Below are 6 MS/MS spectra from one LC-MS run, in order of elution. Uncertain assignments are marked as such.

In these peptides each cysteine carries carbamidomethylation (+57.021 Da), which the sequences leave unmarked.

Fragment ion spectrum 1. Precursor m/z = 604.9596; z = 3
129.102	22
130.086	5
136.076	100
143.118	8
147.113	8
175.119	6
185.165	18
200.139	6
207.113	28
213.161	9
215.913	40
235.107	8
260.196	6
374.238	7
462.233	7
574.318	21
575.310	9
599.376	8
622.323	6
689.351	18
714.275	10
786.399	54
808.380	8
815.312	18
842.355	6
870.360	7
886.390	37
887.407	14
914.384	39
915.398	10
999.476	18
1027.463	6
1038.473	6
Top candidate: YANLDDTVIPDAENLK, carrying a sodium ion in place of a proton (+21.982 Da) at an undetermined site
Match confidence: probable, 90%
Other possibilities: n/a
Source protein: 2,3-bisphosphoglycerate-dependent phosphoglycerate mutase (gpmA, P59161)
Labelled peaks: 136.076 [imm(Y)]; 786.399 [y7]; 914.384 [b8]; 886.390 [a8]; 207.113 [a2]; 129.102 [y1-H2O]; 574.318 [y5]; 185.165 [VI-CO internal]; 815.312 [b7]; 999.476 [a9]; 689.351 [y6]; 714.275 [b6]; 213.161 [VI internal]; 235.107 [b2]; 147.113 [y1]; 374.238 [y3]; 462.233 [b4]; 260.196 [y2]; 1027.463 [b9]; 130.086 [y1-NH3]

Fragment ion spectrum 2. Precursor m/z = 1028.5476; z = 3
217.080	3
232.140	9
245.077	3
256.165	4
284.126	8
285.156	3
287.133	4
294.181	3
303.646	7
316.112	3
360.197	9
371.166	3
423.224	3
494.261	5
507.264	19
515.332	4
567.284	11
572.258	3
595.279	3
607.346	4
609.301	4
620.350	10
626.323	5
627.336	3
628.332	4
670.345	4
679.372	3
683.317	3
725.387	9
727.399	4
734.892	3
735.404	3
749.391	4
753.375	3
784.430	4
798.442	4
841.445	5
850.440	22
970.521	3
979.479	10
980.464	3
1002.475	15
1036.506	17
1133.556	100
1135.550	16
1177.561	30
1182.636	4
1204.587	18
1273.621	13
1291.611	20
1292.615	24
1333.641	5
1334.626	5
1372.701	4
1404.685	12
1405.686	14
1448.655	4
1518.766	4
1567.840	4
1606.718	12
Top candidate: VKN(deam)GDIVAVNGITGQVIINPTEDQIAEFK
Match confidence: favoured, 75%
Other possibilities: n/a
Labelled peaks: 1177.561 [y10]; 1292.615 [y11 13C]; 850.440 [y7]; 1291.611 [y11]; 1405.686 [y12 13C]; 1273.621 [y11-H2O]; 1404.685 [y12]; 979.479 [y8]; 725.387 [b15-H2O++]; 494.261 [y4]; 628.332 [b6]; 287.133 [TGQ internal]; 798.442 [b8]; 607.346 [y5]; 727.399 [b7]; 735.404 [y6]; 294.181 [y2]; 423.224 [y3]; 285.156 [AVN internal]

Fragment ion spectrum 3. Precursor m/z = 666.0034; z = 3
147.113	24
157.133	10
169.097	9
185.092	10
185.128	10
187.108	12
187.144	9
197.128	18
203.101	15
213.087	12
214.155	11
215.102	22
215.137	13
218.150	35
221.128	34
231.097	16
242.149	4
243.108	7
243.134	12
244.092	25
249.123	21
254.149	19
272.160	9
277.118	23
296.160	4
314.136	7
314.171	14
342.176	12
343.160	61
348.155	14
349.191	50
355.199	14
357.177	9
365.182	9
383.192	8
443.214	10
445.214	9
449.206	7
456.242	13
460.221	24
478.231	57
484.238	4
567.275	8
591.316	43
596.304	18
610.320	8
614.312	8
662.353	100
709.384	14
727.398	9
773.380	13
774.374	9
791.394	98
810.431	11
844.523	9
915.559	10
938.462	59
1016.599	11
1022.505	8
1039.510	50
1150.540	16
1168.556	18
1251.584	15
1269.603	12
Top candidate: VN(deam)QIGTLTETFEAIEMAK
Match confidence: probable, 95%
Other possibilities: n/a
Chemical formula: C87H142N20O31S
Source protein: Enolase (eno, Q8DTS9)
Labelled peaks: 662.353 [y6]; 791.394 [y7]; 343.160 [b3]; 938.462 [y8]; 478.231 [y4]; 349.191 [y3]; 1039.510 [y9]; 591.316 [y5]; 218.150 [y2]; 221.128 [TF-CO internal]; 244.092 [N(deam)Q internal]; 460.221 [y4-H2O]; 147.113 [y1]; 277.118 [FE internal]; 215.102 [b2]; 249.123 [TF internal]; 254.149 [IGT-H2O internal]; 1168.556 [y10]; 596.304 [b6-H2O]; 197.128 [TL-H2O internal]; 231.097 [TE internal]; 1150.540 [y10-H2O]; 203.101 [TE-CO internal]; 1251.584 [y11-H2O]; 348.155 [FEA internal]; 709.384 [b7-H2O]; 314.171 [EAI internal]; 456.242 [b4]; 215.137 [TL internal]; 773.380 [y7-H2O]; 213.087 [TE-H2O internal]; 243.134 [IE internal]; 187.108 [a2]; 1269.603 [y11]; 810.431 [b8-H2O]; 214.155 [QI-CO internal]; 185.128 [AI internal]; 443.214 [EAIE internal]; 157.133 [AI-CO internal]; 187.144 [TL-CO internal]; 357.177 [N(deam)QI internal]; 445.214 [AIEM internal]; 727.398 [b7]; 774.374 [y7-NH3]; 272.160 [IGT internal]; 614.312 [b6]; 449.206 [TFEA internal]; 242.149 [QI internal]; 296.160 [y5++]

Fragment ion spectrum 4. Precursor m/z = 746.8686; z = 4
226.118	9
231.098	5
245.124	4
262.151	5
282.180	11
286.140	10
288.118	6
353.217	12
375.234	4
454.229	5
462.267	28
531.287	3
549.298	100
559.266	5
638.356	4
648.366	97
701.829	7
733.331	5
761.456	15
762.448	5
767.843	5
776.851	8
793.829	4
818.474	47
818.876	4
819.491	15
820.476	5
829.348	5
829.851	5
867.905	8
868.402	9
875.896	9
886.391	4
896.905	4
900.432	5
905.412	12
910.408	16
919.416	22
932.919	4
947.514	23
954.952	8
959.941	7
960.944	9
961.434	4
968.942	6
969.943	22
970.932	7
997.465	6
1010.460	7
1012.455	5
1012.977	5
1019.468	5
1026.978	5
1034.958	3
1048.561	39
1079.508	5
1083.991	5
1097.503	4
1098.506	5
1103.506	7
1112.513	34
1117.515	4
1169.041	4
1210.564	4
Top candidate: VGEPAIAIGSPLGSDYANSVTEGIVSSLSR plus a calcium ion in place of two protons (+37.947 Da), site not determined
Match confidence: uncertain, 40%
Other possibilities: n/a
Labelled peaks: 549.298 [y5]; 648.366 [y6]; 818.474 [y8]; 1048.561 [y10]; 462.267 [y4]; 947.514 [y9]; 761.456 [y7]; 353.217 [PAIA internal]; 282.180 [PAI internal]; 286.140 [b3]; 868.402 [y16++]; 288.118 [TEG internal]; 454.229 [b5]; 262.151 [y2]; 231.098 [TE internal]; 1117.515 [y22++]; 245.124 [y2-NH3]; 375.234 [y3]; 638.356 [b7]; 531.287 [y5-H2O]

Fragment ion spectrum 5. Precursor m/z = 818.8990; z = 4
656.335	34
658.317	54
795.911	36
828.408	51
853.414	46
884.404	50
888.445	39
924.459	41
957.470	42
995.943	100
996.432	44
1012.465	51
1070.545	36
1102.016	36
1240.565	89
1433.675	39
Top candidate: VSAERDPEQIDWAADGVEIVLEATGFFASK and a sodium ion in place of a proton (+21.982 Da), position not fixed by the fragments
Match confidence: uncertain, 40%
Other possibilities: n/a
Labelled peaks: 995.943 [b18++]; 1240.565 [b11]; 658.317 [b6]; 1012.465 [b9]; 884.404 [b8]; 957.470 [y9]; 888.445 [y17++]; 1070.545 [y10]; 1102.016 [b20++]; 656.335 [y6]

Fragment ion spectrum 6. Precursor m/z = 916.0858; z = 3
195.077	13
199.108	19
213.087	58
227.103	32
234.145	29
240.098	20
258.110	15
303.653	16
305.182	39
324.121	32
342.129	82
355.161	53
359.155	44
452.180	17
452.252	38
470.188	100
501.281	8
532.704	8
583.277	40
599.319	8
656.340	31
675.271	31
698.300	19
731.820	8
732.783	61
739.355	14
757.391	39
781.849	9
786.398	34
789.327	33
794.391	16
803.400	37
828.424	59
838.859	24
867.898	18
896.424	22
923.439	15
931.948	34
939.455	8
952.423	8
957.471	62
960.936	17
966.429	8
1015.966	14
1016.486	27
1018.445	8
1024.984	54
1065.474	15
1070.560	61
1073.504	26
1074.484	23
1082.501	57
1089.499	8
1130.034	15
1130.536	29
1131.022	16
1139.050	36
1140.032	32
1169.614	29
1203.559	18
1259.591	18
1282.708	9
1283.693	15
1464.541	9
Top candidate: DPEQIDWAADGVEIVLEATGFFASK and a calcium ion in place of two protons (+37.947 Da), position not fixed by the fragments
Match confidence: probable, 90%
Other possibilities: n/a
Source protein: Glyceraldehyde-3-phosphate dehydrogenase (gapC, Q8DVV3)
Labelled peaks: 470.188 [b4]; 342.129 [b3]; 957.471 [y9]; 1070.560 [y10]; 828.424 [y8]; 213.087 [b2]; 1082.501 [y20++]; 1024.984 [y19++]; 355.161 [PEQ internal]; 359.155 [EATG internal]; 583.277 [b5]; 757.391 [y7]; 305.182 [y3]; 452.252 [y4]; 1139.050 [y21++]; 931.948 [y18++]; 227.103 [PE internal]; 324.121 [b3-H2O]; 656.340 [y6]; 234.145 [y2]; 1169.614 [y11]; 1130.536 [y21-NH3++]; 1016.486 [y19-NH3++]; 1073.504 [y20-H2O++]; 896.424 [y17++]; 240.098 [EQ-H2O internal]; 199.108 [PE-CO internal]; 698.300 [b6]; 452.180 [b4-H2O]; 1130.034 [y21-H2O++]; 258.110 [EQ internal]; 923.439 [y18-NH3++]; 195.077 [b2-H2O]; 1282.708 [y12]; 599.319 [y5]; 939.455 [y9-H2O]

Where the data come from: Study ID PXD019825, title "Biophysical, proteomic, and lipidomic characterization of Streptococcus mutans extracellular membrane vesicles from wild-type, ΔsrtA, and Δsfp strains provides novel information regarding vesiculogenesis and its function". Sample species: Streptococcus mutans serotype C. The sample: material: cytoplasmic membrane; medium: Terleckyj defined medium; genotype: sfp deletion. Cleavage enzyme: trypsin. Spectra were acquired on Q Exactive HF.